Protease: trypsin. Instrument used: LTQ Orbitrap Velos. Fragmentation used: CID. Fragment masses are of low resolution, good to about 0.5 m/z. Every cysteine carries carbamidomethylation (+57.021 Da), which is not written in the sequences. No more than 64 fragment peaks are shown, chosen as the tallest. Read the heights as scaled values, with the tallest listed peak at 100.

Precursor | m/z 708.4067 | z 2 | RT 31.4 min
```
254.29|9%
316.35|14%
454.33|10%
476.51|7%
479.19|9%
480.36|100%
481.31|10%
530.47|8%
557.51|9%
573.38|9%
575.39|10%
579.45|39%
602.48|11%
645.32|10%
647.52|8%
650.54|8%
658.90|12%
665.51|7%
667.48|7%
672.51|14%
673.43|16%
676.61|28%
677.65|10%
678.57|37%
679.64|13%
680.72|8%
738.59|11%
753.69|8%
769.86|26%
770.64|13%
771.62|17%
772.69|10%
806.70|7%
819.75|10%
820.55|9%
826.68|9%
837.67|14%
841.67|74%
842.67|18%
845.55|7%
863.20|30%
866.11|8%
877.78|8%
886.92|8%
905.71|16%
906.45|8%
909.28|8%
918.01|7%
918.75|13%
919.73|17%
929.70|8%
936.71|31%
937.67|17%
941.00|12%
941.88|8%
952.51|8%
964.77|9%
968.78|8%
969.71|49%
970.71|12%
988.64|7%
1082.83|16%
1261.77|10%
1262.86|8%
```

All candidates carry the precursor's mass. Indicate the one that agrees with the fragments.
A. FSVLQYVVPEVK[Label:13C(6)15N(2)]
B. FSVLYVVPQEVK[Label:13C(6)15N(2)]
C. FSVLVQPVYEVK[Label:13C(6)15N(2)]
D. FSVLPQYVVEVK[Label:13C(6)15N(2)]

FSVLQYVVPEVK[Label:13C(6)15N(2)], candidate A.

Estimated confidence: almost certain, 99%
Fragment assignments: [(254.29, "y2"), (316.35, "b3-H2O"), (476.51, "y8-H2O^2"), (480.36, "y4"), (481.31, "y4 isotope"), (557.51, "b5-H2O"), (575.39, "b5"), (579.45, "y5"), (678.57, "y6"), (679.64, "y6 isotope"), (738.59, "b6"), (837.67, "b7"), (841.67, "y7"), (842.67, "y7 isotope"), (918.75, "b8-H2O"), (919.73, "b8-NH3"), (936.71, "b8"), (937.67, "b8 isotope"), (969.71, "y8"), (970.71, "y8 isotope"), (1082.83, "y9"), (1261.77, "b11"), (1262.86, "b11 isotope")]